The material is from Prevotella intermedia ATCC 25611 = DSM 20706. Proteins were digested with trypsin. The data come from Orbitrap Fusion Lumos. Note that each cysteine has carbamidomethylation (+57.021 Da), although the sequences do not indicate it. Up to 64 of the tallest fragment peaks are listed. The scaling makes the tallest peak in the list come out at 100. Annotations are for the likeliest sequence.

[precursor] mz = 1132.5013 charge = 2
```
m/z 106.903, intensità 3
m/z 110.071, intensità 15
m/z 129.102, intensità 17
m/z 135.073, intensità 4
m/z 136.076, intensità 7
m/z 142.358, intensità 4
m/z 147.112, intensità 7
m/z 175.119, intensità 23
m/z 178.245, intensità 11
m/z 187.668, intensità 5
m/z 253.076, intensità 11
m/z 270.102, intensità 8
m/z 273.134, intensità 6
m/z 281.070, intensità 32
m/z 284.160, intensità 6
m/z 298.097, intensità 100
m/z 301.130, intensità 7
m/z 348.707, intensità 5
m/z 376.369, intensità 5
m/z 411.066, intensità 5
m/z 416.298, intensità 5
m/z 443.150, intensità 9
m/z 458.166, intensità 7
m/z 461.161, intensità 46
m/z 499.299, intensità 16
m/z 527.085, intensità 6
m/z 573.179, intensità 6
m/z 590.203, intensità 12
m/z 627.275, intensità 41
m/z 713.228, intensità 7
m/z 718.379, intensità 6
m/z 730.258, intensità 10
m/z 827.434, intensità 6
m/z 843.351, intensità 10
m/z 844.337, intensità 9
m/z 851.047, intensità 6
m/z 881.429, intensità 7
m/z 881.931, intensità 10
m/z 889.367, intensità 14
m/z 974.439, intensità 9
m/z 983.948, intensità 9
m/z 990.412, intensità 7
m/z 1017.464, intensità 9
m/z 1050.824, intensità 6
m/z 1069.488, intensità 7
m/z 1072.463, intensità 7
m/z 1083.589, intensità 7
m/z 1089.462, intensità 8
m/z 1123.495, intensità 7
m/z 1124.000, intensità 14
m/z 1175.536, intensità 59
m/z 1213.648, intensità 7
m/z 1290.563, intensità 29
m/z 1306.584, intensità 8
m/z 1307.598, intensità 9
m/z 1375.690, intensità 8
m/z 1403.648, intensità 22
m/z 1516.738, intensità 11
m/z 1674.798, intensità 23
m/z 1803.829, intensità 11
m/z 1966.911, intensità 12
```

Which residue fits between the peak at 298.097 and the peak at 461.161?
The gap is 163.064, which matches tyrosine (Y), residue mass 163.063.

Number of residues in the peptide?
Residues: 19.

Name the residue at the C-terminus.
Arginine, written R.

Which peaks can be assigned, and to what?
110.071 Imm-H | 136.076 Imm-Y | 175.119 y1+ | 270.102 a2+ | 273.134 internal HY-CO | 298.097 b2+ | 301.130 internal HY | 443.150 b3-H2O+ | 461.161 b3+ | 590.203 b4+ | 627.275 y5+ | 730.258 b6-H2O+ | 843.351 b7-H2O+ | 889.367 y7+ | 974.439 b8+ | 983.948 y17++ | 1017.464 y8+ | 1089.462 b9+ | 1123.495 prec-H2O++ | 1124.000 prec-NH3++ | 1175.536 y10+ | 1290.563 y11+ | 1403.648 y12+ | 1516.738 y13+ | 1674.798 y15+ | 1803.829 y16+ | 1966.911 y17+

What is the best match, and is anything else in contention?
CHYEGTLIDGTKFDSSYDR (prob. 99%)